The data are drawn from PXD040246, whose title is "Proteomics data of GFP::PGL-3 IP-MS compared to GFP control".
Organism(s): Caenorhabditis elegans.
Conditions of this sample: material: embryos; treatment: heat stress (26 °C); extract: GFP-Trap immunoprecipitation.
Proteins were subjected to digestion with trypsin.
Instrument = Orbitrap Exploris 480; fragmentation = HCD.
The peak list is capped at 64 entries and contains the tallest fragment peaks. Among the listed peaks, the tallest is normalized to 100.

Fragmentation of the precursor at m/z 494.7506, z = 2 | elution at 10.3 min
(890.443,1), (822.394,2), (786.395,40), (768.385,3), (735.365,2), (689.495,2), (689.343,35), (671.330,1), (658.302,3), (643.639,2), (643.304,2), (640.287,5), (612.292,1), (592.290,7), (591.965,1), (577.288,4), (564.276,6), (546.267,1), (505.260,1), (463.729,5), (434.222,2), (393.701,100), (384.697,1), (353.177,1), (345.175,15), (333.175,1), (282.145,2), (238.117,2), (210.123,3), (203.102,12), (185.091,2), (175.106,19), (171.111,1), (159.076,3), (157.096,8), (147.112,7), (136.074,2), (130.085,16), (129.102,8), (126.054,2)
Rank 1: TTPPSATGEK
Match probability: 0.99
Chemical formula: C41H69N11O17
Calculated mass: 987.4873 Da
Error: -0.6 ppm
Backbone bonds with an ion: 7 of 9
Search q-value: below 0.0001
Measured neutral mass: 987.487 Da
Order not fixed by the main ion series: G8-E9
Peaks accounted for:
- 129.102: y1-H2O+
- 130.085: y1-NH3+
- 147.112: y1+
- 159.076: SA internal
- 175.106: a2+
- 185.091: b2-H2O+
- 203.102: b2+
- 282.145: b3-H2O+
- 333.175: y3+
- 345.175: y7++
- 384.697: y8-H2O++
- 393.701: y8++
- 434.222: y4+
- 505.260: y5+
- 592.290: y6+
- 671.330: y7-H2O+
- 689.343: y7+
- 768.385: y8-H2O+
- 786.395: y8+